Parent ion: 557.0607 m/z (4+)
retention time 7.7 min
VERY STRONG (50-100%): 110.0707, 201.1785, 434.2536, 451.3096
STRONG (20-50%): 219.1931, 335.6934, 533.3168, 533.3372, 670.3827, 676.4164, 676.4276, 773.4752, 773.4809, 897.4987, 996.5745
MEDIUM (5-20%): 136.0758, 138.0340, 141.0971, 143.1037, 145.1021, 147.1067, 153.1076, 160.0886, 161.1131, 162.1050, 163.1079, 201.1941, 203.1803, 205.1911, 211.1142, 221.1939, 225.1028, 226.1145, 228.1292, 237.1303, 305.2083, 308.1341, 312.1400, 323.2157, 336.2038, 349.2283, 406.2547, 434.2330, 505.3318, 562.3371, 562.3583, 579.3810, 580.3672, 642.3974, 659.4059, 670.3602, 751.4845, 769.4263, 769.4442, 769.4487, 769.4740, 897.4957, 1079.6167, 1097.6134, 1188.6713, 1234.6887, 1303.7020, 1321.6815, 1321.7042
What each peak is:
  110.0707 imm. H
  335.6934 b3^2
  336.2038 int(VHV)
  406.2547 a1
  434.2536 b1
  451.3096 y1
  505.3318 a2
  533.3168 b2
  562.3583 y2-NH3
  579.3810 y2
  642.3974 a3
  659.4059 y3-NH3
  670.3827 b3
  676.4276 y3
  769.4263 y11-H2O^2
  769.4487 b4
  773.4809 y4
  897.4987 b5
  996.5745 b6
  1079.6167 b7-H2O
  1097.6134 b7
  1234.6887 b8
  1303.7020 b9-H2O
  1321.7042 b9
Match: [iTRAQ8plex]-EVHVQVTHSMPPQK[iTRAQ8plex] 99%
Formula: C84[13C]14H161N27[15N]2O27S | Precursor neutral mass: 2224.214 Da

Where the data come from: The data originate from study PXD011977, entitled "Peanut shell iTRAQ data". Sample from Arachis hypogaea. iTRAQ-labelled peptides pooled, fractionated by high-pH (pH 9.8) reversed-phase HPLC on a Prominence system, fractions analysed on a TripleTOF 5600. Conditions of this sample: run type: fraction series; material: shell; extract: high-pH reversed-phase peptide fraction; itraq channels: mixed treatment conditions. Protein cleavage by trypsin. The peptides were measured on TripleTOF 5600.